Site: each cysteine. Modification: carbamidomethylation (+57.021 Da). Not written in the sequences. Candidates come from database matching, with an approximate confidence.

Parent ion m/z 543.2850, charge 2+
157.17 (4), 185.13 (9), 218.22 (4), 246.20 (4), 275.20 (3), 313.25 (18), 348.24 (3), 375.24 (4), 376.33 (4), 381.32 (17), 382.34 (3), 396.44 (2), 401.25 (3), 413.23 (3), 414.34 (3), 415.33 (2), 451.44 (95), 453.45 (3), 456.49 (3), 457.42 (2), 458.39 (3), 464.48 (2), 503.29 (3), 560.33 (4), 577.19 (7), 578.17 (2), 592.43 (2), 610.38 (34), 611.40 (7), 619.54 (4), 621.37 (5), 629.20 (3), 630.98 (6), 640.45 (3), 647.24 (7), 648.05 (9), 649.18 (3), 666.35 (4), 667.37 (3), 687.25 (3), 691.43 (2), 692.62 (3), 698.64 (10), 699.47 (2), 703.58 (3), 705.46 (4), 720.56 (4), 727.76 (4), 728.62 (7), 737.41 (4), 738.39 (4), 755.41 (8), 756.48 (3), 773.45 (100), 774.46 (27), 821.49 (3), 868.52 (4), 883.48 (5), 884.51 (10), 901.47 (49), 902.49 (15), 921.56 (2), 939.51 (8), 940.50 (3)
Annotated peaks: y2 = 218.22; y3 = 381.32; y5 = 610.38; y6 = 773.45; y7 = 901.47; y7++ = 451.44; b2 = 185.13; b3 = 313.25; b6 = 705.46; b7 = 868.52; b8 = 939.51; y5-H2O = 592.43; y6-H2O = 755.41; y7-H2O = 883.48; y7-NH3 = 884.51; b4-H2O = 458.39; b5-NH3 = 560.33; b8-H2O = 921.56; a2 = 157.17; y3 isotope = 382.34; y5 isotope = 611.40; y6 isotope = 774.46; y7 isotope = 902.49; b8 isotope = 940.50
Peptide: ALQYTQYAK (confident)
Modifications: none | Elemental formula: C50H76N12O15 | Share of listed intensity explained: 74% | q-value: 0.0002 | Protein match: Two-component response regulator (Bd2402, Q6MKI8) | Location: 509-517 | Protein's organism: Bdellovibrio bacteriovorus | Precursor neutral mass: 1084.555 Da | Order not shown by the fragments: A1-L2, T5-Q6

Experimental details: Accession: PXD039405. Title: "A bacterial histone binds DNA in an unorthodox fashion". The study tests whether the histone-fold protein Bd0055 is an abundant chromatin component in the predatory bacterium Bdellovibrio bacteriovorus. Label-free proteomics was done on whole cell extracts of attack-phase cells and on sucrose-gradient fractions (soluble top fraction versus nucleoid fraction) to measure protein abundance and nucleoid enrichment. This deposit holds whole cell extract runs and top-fraction runs, each in duplicate. Experimental condition: organism: Bdellovibrio bacteriovorus; material: cells; extract: sucrose gradient top fraction (soluble cytosolic proteins); method: LTQ Orbitrap Velos, CID, 120 min stepped gradient. The proteins were cleaved with trypsin. Method used for fragmentation: CID. Expect fragment mass errors of up to 0.5 m/z.